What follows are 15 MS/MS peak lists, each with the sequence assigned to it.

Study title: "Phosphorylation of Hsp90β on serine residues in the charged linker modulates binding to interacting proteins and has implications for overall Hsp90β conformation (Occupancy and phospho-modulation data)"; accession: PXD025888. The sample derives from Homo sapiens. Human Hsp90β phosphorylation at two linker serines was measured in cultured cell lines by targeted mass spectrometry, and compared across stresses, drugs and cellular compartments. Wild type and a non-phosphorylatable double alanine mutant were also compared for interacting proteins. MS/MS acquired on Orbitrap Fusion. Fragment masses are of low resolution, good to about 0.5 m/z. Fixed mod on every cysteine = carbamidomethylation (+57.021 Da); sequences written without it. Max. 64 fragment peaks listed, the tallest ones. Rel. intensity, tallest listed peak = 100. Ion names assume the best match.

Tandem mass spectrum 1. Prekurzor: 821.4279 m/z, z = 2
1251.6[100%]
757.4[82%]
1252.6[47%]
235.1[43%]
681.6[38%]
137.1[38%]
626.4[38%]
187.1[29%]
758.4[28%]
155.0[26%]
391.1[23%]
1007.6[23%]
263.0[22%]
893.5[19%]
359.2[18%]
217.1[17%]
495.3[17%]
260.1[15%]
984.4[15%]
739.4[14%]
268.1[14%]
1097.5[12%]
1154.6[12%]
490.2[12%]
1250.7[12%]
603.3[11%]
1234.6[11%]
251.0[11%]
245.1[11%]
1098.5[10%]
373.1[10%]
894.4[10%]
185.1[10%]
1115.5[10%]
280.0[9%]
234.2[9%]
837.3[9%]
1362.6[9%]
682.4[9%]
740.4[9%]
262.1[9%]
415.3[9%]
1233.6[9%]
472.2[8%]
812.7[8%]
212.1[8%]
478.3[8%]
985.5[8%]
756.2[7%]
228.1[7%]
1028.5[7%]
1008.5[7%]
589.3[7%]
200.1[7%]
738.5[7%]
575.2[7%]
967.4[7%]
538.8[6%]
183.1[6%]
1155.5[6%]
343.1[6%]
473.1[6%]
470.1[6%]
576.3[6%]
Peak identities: 137.1 (y1-H2O) | 155.0 (y1) | 235.1 (a2) | 245.1 (b2-H2O) | 251.0 (y2-NH3) | 263.0 (b2) | 268.1 (y2) | 373.1 (b3-H2O) | 391.1 (b3) | 415.3 (y3) | 470.1 (b4-H2O) | 495.3 (y9-H2O++) | 626.4 (y11++) | 681.6 (y12-H2O++) | 739.4 (y7-H2O) | 740.4 (y7-H2O iso1) | 757.4 (y7) | 758.4 (y7 iso1) | 812.7 (prec-H2O++) | 893.5 (y8) | 894.4 (y8 iso1) | 1007.6 (y9) | 1008.5 (y9 iso1) | 1154.6 (y10) | 1155.5 (y10 iso1) | 1233.6 (y11-H2O) | 1234.6 (y11-NH3) | 1251.6 (y11) | 1252.6 (y11 iso1) | 1362.6 (y12-NH3)
Sequence: MMQPFNK[+8.0142]PSGTFIK[+8.0142] (0.99)
Precursor mass error: +1.4 ppm
Source protein: DBIRD complex subunit ZNF326 (ZNF326, Q5BKZ1)
Position in protein: 241-254

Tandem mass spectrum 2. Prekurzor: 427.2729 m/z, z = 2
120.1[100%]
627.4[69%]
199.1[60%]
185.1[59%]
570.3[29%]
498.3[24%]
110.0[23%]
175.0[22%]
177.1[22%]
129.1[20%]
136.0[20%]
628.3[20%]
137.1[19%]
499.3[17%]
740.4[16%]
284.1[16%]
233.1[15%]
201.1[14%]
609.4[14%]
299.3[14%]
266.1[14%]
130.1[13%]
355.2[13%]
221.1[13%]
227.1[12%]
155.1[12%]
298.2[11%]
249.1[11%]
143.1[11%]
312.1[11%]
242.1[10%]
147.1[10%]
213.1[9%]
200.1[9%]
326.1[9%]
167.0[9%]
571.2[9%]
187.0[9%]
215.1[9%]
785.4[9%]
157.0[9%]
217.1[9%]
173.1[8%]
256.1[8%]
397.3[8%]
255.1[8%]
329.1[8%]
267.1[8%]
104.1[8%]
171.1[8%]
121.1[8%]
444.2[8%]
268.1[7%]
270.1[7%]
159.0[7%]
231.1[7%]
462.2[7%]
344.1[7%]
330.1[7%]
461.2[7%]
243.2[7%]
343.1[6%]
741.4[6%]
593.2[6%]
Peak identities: 167.0 (y1-H2O) | 185.1 (y1) | 199.1 (a2) | 227.1 (b2) | 284.1 (y2) | 397.3 (y3) | 498.3 (y4) | 570.3 (b5) | 571.2 (b5 iso1) | 609.4 (y5-H2O) | 627.4 (y5) | 628.3 (y5 iso1) | 740.4 (y6) | 741.4 (y6 iso1)
Sequence: LIETIVR[+10.0083] (0.99)
Precursor mass error: +0.5 ppm
Source protein: RNA polymerase II-associated protein 1 (RPAP1, Q9BWH6)
Position in protein: 589-595

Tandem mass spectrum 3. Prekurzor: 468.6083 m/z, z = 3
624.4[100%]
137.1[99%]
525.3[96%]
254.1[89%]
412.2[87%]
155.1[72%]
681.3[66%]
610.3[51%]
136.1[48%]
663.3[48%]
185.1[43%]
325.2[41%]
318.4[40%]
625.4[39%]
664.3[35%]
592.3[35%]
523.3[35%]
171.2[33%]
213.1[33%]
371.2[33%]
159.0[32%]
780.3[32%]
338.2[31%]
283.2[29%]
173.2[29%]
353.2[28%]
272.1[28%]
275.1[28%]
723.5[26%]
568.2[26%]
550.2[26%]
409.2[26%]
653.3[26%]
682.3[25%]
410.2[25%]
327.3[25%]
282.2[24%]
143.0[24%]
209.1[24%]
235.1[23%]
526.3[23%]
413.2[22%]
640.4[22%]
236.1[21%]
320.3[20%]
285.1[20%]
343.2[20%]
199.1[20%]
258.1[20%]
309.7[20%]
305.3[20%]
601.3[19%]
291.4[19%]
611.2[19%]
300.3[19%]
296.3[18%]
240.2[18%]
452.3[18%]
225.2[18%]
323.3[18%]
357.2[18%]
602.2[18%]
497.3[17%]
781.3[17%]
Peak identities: 155.1 (y1) | 173.2 (a2) | 254.1 (y2) | 325.2 (y3) | 338.2 (b3) | 409.2 (b4) | 412.2 (y4) | 413.2 (y4 iso1) | 523.3 (b5) | 525.3 (y5) | 526.3 (y5 iso1) | 592.3 (b6-H2O) | 610.3 (b6) | 611.2 (b6 iso1) | 624.4 (y6) | 681.3 (b7) | 682.3 (b7 iso1) | 723.5 (y7) | 780.3 (b8) | 781.3 (b8 iso1)
Sequence: LSHANSAVVLSAVK[+8.0142] (0.99)
Precursor mass error: +0.5 ppm

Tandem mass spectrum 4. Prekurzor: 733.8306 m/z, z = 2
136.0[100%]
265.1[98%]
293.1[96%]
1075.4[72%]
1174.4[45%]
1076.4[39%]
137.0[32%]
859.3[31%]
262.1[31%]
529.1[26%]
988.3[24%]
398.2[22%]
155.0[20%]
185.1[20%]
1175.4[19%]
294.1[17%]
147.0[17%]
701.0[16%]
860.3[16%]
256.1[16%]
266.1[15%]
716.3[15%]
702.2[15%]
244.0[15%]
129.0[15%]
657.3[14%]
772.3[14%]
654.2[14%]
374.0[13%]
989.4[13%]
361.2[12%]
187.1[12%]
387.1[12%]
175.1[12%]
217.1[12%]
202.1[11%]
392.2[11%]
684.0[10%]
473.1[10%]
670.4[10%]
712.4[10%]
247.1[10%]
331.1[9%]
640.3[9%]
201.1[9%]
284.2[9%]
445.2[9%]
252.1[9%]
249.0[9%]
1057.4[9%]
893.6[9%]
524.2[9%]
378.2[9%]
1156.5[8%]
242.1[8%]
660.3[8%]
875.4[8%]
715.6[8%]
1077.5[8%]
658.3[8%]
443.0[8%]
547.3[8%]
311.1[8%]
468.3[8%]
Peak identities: 155.0 (y1) | 265.1 (a2) | 293.1 (b2) | 311.1 (y3) | 374.0 (b3-H2O) | 392.2 (b3) | 398.2 (y4) | 529.1 (y5) | 640.3 (y6-NH3) | 657.3 (y6) | 658.3 (y6 iso1) | 772.3 (y7) | 859.3 (y8) | 860.3 (y8 iso1) | 988.3 (y9) | 989.4 (y9 iso1) | 1075.4 (y10) | 1076.4 (y10 iso1) | 1156.5 (y11-H2O or b10) | 1174.4 (y11) | 1175.4 (y11 iso1)
Sequence: YEVSESDQMSGVK[+8.0142] (0.99)
Precursor mass error: -1.3 ppm
Source protein: Zinc finger protein 770 (ZNF770, Q6IQ21)
Position in protein: 569-581

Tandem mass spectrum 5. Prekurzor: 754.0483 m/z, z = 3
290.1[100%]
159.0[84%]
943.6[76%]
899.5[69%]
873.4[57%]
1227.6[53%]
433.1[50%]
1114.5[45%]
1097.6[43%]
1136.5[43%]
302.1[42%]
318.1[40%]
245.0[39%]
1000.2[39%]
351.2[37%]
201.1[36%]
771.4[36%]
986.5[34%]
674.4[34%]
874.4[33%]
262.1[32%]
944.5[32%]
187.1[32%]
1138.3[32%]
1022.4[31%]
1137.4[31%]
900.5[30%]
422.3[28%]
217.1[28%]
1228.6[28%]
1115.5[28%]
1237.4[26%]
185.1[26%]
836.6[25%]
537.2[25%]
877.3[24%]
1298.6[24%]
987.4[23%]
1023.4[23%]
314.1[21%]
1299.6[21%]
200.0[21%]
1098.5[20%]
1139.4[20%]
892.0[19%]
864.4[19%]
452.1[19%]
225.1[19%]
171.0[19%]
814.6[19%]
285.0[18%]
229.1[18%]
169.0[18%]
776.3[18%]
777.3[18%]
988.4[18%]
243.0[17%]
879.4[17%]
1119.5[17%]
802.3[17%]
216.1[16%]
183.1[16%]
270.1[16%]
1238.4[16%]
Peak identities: 159.0 (imm(W)) | 217.1 (b3++) | 290.1 (a2) | 318.1 (b2) | 351.2 (y3) | 422.3 (y4) | 433.1 (b3) | 537.2 (y5) | 674.4 (y6) | 802.3 (y7) | 814.6 (y15++) | 873.4 (y8) | 874.4 (y8 iso1) | 986.5 (y9) | 987.4 (y9 iso1) | 1114.5 (y10) | 1115.5 (y10 iso1) | 1227.6 (y11) | 1228.6 (y11 iso1) | 1298.6 (y12) | 1299.6 (y12 iso1)
Sequence: MWDLSSNQAIQIAQHDAPVK[+8.0142] (0.99)
Precursor mass error: +1.5 ppm
Source protein: mRNA export factor RAE1 (RAE1, P78406)
Position in protein: 112-131

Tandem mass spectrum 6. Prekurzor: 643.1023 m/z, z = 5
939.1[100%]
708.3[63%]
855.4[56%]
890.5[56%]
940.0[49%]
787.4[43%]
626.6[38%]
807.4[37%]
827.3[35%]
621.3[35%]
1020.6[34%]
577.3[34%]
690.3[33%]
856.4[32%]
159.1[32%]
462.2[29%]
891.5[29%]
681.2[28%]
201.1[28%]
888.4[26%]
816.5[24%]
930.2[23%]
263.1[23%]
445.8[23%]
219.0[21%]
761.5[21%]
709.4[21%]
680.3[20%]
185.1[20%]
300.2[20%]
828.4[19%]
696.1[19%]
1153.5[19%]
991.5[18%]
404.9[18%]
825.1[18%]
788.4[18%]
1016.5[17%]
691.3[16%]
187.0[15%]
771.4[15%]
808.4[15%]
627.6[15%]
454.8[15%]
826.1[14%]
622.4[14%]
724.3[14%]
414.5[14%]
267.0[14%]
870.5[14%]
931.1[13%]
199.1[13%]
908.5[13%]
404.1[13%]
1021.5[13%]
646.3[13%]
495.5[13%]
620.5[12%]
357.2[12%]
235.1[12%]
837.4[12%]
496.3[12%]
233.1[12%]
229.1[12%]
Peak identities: 185.1 (y1) | 263.1 (b2-NH3) | 462.2 (y3) | 577.3 (y4) | 621.3 (b5) | 622.4 (b5 iso1) | 626.6 (y15+++) | 680.3 (a6) | 690.3 (y5) | 708.3 (b6) | 709.4 (b6 iso1) | 787.4 (y6) | 788.4 (y6 iso1) | 825.1 (y13++) | 837.4 (b7-H2O or b14-H2O++) | 855.4 (b7) | 856.4 (b7 iso1) | 870.5 (y7-H2O) | 888.4 (y7) | 890.5 (y14++) | 939.1 (y15++) | 1016.5 (y8) | 1020.6 (y16++) | 1153.5 (y9 or b19-H2O++)
Sequence: LR[+10.0083]PEDSFMSVYPMQTEHHQTPLDYNR[+10.0083] (0.99)
Precursor mass error: -0.5 ppm
Source protein: Cohesin subunit SA-2 (STAG2, Q8N3U4)
Position in protein: 1132-1157

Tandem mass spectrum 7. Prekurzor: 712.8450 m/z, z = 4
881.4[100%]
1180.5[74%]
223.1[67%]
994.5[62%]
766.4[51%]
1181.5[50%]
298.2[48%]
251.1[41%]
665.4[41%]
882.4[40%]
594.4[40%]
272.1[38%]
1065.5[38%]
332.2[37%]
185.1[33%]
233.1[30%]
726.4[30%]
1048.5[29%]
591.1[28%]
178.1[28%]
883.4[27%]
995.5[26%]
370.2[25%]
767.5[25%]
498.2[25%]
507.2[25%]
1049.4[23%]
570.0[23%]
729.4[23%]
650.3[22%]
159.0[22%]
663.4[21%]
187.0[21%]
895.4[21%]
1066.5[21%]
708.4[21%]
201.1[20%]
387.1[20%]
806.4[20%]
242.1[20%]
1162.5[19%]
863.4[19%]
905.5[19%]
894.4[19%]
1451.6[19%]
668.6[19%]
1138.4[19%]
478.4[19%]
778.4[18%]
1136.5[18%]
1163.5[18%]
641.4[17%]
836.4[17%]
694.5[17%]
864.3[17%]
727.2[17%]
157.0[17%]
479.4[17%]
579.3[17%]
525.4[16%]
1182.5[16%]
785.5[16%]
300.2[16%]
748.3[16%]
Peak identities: 223.1 (a2) | 233.1 (b2-H2O) | 251.1 (b2) | 332.2 (b3-H2O) | 370.2 (y3) | 507.2 (y4) | 594.4 (y5) | 665.4 (y6) | 708.4 (prec-H2O++++) | 726.4 (y14++) | 766.4 (y7) | 767.5 (y7 iso1) | 785.5 (b15++) | 863.4 (y8-H2O) | 881.4 (y8) | 882.4 (y8 iso1) | 994.5 (y9) | 995.5 (y9 iso1) | 1048.5 (y10-NH3) | 1049.4 (y10-NH3 iso1) | 1065.5 (y10) | 1066.5 (y10 iso1) | 1162.5 (y11-H2O or b23-H2O++) | 1180.5 (y11) | 1181.5 (y11 iso1) | 1451.6 (y14)
Sequence: YSVLQQHAEANGVDGVDALDTASHTNK[+8.0142] (0.99)
Precursor mass error: -0.2 ppm
Source protein: Sortilin (SORT1, Q99523)
Position in protein: 792-818

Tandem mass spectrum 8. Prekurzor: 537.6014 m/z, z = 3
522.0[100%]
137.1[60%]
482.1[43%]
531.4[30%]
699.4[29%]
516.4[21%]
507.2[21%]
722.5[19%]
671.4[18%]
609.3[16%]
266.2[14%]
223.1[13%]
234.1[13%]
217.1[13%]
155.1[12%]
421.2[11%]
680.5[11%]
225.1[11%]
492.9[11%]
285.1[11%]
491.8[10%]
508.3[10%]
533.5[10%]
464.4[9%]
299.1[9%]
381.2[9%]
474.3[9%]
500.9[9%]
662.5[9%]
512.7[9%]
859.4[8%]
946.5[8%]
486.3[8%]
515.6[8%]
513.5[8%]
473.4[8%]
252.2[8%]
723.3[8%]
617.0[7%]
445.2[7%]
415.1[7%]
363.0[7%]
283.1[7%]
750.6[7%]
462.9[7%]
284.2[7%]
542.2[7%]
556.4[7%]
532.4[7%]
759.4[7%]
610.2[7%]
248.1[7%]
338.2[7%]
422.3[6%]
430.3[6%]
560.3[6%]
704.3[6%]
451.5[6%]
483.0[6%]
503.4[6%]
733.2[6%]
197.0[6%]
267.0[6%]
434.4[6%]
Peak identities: 137.1 (y1-H2O) | 155.1 (y1) | 234.1 (b2-H2O) | 252.2 (b2) | 266.2 (y2-H2O) | 381.2 (b3) | 421.2 (y3) | 430.3 (y7++) | 445.2 (b7++) | 486.3 (b12+++) | 492.9 (b8-H2O++) | 531.4 (prec-H2O+++) | 533.5 (y9-H2O++) | 542.2 (y9++) | 609.3 (y5) | 610.2 (y5 iso1) | 671.4 (y11-H2O++) | 680.5 (y11++) | 704.3 (y6-H2O) | 722.5 (y6) | 723.3 (y6 iso1) | 859.4 (y7) | 946.5 (y8)
Sequence: DK[+8.0142]EFHSHLTSHEK[+8.0142] (0.99)
Precursor mass error: +0.3 ppm
Source protein: Centrosomal protein of 135 kDa (CEP135, Q66GS9)
Position in protein: 1042-1054

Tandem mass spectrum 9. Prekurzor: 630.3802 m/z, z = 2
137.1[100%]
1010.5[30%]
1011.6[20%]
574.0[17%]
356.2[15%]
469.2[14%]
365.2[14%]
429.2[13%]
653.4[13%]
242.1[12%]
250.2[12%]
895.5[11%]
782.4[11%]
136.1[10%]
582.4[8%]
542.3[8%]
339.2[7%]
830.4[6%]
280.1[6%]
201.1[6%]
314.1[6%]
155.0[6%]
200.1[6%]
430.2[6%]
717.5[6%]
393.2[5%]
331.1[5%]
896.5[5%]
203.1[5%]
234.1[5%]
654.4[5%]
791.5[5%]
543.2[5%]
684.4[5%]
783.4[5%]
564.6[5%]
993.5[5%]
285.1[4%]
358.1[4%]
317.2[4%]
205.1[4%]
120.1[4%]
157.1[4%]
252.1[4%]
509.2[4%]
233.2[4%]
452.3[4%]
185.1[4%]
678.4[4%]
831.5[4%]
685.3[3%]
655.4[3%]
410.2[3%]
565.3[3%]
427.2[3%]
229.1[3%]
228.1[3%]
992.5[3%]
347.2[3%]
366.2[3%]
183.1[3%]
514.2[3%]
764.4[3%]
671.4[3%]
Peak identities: 137.1 (y1-H2O) | 155.0 (y1) | 233.2 (b2-NH3) | 242.1 (y2) | 250.2 (b2) | 339.2 (y3-NH3) | 347.2 (b3-H2O) | 356.2 (y3) | 365.2 (b3) | 366.2 (b3 iso1) | 452.3 (y4-NH3) | 469.2 (y4) | 574.0 (y10++) | 582.4 (y5) | 653.4 (y6) | 654.4 (y6 iso1) | 678.4 (b6) | 764.4 (y7-H2O) | 782.4 (y7) | 783.4 (y7 iso1) | 791.5 (b7) | 895.5 (y8) | 896.5 (y8 iso1) | 992.5 (y9-H2O) | 993.5 (y9-NH3) | 1010.5 (y9) | 1011.6 (y9 iso1)
Sequence: LK[+8.0142]DLEALLNSK[+8.0142] (0.99)
Precursor mass error: -0.7 ppm
Source protein: Prelamin-A/C (LMNA, P02545)
Position in protein: 134-144

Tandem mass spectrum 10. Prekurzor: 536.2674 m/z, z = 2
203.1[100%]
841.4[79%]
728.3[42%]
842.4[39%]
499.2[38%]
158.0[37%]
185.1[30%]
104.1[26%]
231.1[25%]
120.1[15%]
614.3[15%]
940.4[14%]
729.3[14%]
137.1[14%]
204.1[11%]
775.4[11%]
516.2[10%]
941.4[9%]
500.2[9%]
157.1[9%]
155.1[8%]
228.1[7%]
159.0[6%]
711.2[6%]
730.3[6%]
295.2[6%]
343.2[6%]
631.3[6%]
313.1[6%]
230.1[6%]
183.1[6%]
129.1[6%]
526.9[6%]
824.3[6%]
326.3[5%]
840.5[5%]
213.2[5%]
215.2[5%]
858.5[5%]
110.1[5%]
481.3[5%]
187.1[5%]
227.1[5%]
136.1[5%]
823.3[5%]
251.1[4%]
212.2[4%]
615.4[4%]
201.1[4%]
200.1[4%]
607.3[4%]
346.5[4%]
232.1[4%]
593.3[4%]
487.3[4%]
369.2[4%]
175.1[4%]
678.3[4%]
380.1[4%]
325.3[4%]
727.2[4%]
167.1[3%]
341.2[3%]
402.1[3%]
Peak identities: 167.1 (y1-H2O) | 185.1 (y1) | 203.1 (a2) | 213.2 (b2-H2O) | 231.1 (b2) | 295.2 (y2-H2O) | 313.1 (y2) | 326.3 (b3-H2O) | 481.3 (y3-H2O) | 499.2 (y3) | 500.2 (y3 iso1) | 614.3 (y4) | 615.4 (y4 iso1) | 711.2 (y5-NH3) | 728.3 (y5) | 729.3 (y5 iso1) | 823.3 (y6-H2O) | 824.3 (y6-NH3) | 841.4 (y6) | 842.4 (y6 iso1) | 940.4 (y7) | 941.4 (y7 iso1)
Sequence: MVLNDWQR[+10.0083] (0.99)
Precursor mass error: -0.4 ppm
Source protein: Nucleolar GTP-binding protein 2 (GNL2, Q13823)
Position in protein: 446-453

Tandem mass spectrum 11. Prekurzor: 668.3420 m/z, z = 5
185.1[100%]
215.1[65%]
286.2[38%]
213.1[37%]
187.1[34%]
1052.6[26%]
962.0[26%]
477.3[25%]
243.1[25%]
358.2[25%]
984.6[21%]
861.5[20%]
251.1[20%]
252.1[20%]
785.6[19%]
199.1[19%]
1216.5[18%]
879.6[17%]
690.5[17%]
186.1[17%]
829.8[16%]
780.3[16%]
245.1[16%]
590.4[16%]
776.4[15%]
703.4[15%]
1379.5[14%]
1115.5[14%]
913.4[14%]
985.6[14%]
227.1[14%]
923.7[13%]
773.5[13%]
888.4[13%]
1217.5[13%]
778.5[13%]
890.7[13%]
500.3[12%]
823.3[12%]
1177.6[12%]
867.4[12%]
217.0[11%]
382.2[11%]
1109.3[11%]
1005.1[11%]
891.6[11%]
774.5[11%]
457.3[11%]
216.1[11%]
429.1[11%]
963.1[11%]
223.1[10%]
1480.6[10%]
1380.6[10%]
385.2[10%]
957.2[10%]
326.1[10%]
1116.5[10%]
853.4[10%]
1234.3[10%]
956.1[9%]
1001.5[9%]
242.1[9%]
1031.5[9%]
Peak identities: 185.1 (a2) | 213.1 (b2) | 286.2 (y2) | 326.1 (b3) | 457.3 (y7++) | 500.3 (y4) | 690.5 (y11++) | 776.4 (y6) | 785.6 (y19+++) | 823.3 (y20+++) | 853.4 (b8-H2O) | 890.7 (y22+++) | 913.4 (y7) | 923.7 (y23+++) | 962.0 (y24+++) | 984.6 (b9 or y16++) | 1005.1 (y25+++) | 1052.6 (y17++ or b18-H2O++) | 1109.3 (y18++) | 1115.5 (y9) | 1116.5 (y9 iso1) | 1177.6 (y19++) | 1216.5 (y10) | 1217.5 (y10 iso1) | 1234.3 (y20++) | 1379.5 (y11) | 1380.6 (y11 iso1) | 1480.6 (y12)
Sequence: VILEDVAMLHIK[+8.0142]PDQFTYTSDHFETIMK[+8.0142] (0.99)
Precursor mass error: -0.3 ppm
Source protein: Bifunctional glutamate/proline--tRNA ligase (EPRS1, P07814)
Position in protein: 251-278

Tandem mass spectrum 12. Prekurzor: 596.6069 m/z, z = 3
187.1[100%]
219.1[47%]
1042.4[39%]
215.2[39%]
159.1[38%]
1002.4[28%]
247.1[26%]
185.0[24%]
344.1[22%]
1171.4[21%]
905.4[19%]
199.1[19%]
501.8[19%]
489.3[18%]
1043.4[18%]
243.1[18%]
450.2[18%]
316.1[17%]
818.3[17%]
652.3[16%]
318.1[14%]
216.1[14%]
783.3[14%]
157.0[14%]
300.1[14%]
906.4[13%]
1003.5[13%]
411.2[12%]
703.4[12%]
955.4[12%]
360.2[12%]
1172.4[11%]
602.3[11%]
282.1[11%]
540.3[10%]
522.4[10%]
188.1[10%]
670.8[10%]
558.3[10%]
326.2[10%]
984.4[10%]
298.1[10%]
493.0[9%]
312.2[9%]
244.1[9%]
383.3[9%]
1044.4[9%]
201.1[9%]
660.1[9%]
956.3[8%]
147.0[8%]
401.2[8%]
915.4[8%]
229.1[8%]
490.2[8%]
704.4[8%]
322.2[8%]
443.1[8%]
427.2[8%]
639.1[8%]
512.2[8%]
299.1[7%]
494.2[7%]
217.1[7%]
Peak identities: 159.1 (imm(W)) | 185.0 (y1) | 219.1 (a2) | 229.1 (b2-H2O) | 247.1 (b2) | 300.1 (b3-H2O or y7+++) | 318.1 (b3) | 322.2 (y2) | 450.2 (y3) | 494.2 (b9-H2O++) | 652.3 (y5) | 783.3 (y6) | 955.4 (y8) | 956.3 (y8 iso1) | 1042.4 (y9) | 1043.4 (y9 iso1) | 1171.4 (y10) | 1172.4 (y10 iso1)
Sequence: VFALWESGDMSDQHR[+10.0083] (0.99)
Precursor mass error: +0.9 ppm
Source protein: DNA-directed RNA polymerase III subunit RPC5 (POLR3E, Q9NVU0)
Position in protein: 636-650

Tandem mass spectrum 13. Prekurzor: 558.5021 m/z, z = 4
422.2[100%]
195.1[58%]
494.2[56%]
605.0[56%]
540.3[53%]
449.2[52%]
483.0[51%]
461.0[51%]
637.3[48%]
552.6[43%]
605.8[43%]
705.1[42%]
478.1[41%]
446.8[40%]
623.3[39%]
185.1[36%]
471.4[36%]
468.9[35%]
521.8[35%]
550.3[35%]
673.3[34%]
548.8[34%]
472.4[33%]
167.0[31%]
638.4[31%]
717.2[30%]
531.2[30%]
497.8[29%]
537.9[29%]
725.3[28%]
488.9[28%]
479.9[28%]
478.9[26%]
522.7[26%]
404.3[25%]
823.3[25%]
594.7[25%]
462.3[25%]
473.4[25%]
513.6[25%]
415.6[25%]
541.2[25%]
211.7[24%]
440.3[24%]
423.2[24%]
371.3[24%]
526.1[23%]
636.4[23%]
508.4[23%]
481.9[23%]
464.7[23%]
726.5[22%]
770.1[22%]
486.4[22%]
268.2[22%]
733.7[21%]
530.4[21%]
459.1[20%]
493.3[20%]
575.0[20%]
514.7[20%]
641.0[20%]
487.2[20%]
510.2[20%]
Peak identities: 167.0 (a2) | 195.1 (b2) | 211.7 (y4++) | 268.2 (y2) | 422.2 (y4) | 423.2 (y4 iso1) | 493.3 (y5) | 497.8 (b9++) | 550.3 (y6) | 594.7 (b11++) | 623.3 (b12++) | 637.3 (y7) | 641.0 (b6) | 705.1 (b13++) | 770.1 (b7) | 823.3 (y9)
Sequence: GHGHDHEHSHGGYGESGAPGIK[+8.0142] (0.99)
Precursor mass error: +0.6 ppm
Source protein: Zinc transporter SLC39A7 (SLC39A7, Q92504)
Position in protein: 105-126

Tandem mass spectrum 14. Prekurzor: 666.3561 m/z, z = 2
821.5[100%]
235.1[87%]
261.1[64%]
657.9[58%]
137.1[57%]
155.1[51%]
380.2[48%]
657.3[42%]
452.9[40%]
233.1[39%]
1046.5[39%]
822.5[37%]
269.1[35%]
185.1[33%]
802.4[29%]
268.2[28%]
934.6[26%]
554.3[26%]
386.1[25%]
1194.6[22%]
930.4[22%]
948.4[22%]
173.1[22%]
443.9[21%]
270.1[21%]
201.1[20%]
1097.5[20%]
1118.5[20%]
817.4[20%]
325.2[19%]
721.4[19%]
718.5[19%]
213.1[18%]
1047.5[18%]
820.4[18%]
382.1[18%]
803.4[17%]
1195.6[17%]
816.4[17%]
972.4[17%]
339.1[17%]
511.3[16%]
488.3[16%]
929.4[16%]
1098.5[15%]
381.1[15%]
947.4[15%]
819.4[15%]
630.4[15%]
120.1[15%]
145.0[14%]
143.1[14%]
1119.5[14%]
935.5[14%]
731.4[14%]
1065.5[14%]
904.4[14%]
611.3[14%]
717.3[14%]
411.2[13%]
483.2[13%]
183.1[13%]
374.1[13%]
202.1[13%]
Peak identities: 120.1 (imm(F)) | 137.1 (y1-H2O) | 145.0 (b2) | 155.1 (y1) | 269.1 (y2) | 382.1 (y3) | 511.3 (y4-H2O) | 630.4 (y5) | 657.3 (prec-H2O++) | 731.4 (y6) | 802.4 (y7) | 972.4 (y9) | 1046.5 (b11-NH3) | 1047.5 (b11-NH3 iso1)
Sequence: SGNTGIATTFINK[+8.0142] (0.99)
Precursor mass error: +0.3 ppm
Source protein: Probable ATP-dependent RNA helicase DDX41 (DDX41, Q9UJV9)
Position in protein: 526-538

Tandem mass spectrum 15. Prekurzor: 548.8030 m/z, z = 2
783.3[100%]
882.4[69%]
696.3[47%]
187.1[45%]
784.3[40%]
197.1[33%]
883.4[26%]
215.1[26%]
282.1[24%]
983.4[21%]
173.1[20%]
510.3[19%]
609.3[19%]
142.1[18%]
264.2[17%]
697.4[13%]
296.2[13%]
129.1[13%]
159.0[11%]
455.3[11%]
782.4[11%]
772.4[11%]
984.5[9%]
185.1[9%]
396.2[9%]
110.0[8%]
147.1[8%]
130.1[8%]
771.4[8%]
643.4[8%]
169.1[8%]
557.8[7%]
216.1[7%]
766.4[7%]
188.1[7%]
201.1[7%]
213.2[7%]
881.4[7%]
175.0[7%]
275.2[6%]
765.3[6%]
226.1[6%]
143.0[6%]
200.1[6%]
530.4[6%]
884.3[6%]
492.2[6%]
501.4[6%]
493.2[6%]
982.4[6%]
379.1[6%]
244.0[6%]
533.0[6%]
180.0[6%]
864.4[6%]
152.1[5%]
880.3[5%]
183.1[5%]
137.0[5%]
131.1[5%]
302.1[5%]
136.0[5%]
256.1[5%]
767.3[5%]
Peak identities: 185.1 (y1) | 187.1 (a2) | 197.1 (b2-H2O) | 215.1 (b2) | 264.2 (y2-H2O) | 282.1 (y2) | 296.2 (b3-H2O) | 379.1 (y3-NH3) | 396.2 (y3) | 510.3 (y4) | 609.3 (y5) | 696.3 (y6) | 697.4 (y6 iso1) | 765.3 (y7-H2O) | 766.4 (y7-NH3) | 783.3 (y7) | 784.3 (y7 iso1) | 864.4 (y8-H2O) | 882.4 (y8) | 883.4 (y8 iso1) | 983.4 (y9) | 984.5 (y9 iso1)
Sequence: LTVSSVNNPR[+10.0083] (0.99)
Precursor mass error: +0.2 ppm
Source protein: Protein PAT1 homolog 1 (PATL1, Q86TB9)
Position in protein: 485-494